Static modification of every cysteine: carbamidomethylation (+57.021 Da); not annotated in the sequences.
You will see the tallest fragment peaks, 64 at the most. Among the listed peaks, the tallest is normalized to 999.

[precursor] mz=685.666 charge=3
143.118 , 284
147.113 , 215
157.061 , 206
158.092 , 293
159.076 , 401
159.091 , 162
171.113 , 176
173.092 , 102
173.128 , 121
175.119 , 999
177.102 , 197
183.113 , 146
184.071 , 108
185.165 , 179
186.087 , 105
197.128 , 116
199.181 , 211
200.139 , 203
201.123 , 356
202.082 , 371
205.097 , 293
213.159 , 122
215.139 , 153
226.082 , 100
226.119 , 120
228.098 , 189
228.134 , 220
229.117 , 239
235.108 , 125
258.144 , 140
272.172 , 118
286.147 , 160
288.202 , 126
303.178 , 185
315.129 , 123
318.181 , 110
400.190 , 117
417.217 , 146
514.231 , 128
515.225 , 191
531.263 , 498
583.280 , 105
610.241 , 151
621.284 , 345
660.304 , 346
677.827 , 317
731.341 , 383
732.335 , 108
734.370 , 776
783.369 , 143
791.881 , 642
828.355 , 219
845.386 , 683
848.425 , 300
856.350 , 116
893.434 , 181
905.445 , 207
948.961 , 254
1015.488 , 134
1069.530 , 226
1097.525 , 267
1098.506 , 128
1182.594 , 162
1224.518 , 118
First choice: no confident match
Observed mass: 2053.976 Da

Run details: Peptides were produced with trypsin as the protease. How were the ions fragmented? By HCD.